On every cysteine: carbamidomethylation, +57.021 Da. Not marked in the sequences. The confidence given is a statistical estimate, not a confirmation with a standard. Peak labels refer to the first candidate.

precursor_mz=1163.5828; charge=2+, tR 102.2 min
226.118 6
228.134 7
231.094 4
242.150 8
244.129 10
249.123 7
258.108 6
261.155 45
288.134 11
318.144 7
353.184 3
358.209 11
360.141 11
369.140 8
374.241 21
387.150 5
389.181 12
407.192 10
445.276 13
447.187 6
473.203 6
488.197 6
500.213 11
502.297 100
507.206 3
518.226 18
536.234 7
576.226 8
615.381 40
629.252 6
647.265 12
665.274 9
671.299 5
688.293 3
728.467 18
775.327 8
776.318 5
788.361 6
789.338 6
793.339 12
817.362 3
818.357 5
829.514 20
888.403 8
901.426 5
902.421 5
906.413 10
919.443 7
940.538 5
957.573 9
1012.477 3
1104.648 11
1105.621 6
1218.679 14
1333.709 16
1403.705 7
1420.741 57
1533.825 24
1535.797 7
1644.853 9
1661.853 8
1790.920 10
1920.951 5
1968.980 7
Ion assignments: 261.16 -> y2+, 374.24 -> y3+, 445.28 -> y4+, 502.30 -> y5+, 615.38 -> y6+, 728.47 -> y7+, 829.51 -> y8+, 957.57 -> y9+, 1104.65 -> y10+, 1218.68 -> y11+, 1333.71 -> y12+, 1420.74 -> y13+, 1533.83 -> y14+, 1790.92 -> y16+, 407.19 -> b4+, 536.23 -> b5+, 665.27 -> b6+, 793.34 -> b7+, 906.41 -> b8+, 244.13 -> y2-NH3+, 940.54 -> y9-NH3+, 1403.71 -> y13-NH3+, 1644.85 -> y15-NH3+, 288.13 -> b3-H2O+, 389.18 -> b4-H2O+, 518.23 -> b5-H2O+, 647.27 -> b6-H2O+, 775.33 -> b7-H2O+, 888.40 -> b8-H2O+, 228.13 -> internal IN, 242.15 -> internal QL, 249.12 -> internal FT, 258.11 -> internal EQ, 360.14 -> internal TEE, 369.14 -> internal EEQ-H2O, 387.15 -> internal EEQ, 488.20 -> internal TEEQ, 507.21 -> internal FTEE
Top hit: ASFTEEQLSDNFQTLIGAINK
Probability: 99%
Lower-ranked matches: -
PTMs: none
Formula: C102H160N26O36
Calculated monoisotopic mass: 2325.1489 Da
Mass error: +0.9 ppm
Observed mass: 2325.151 Da

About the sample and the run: Digestion enzyme: trypsin. These spectra were measured on Q Exactive HF.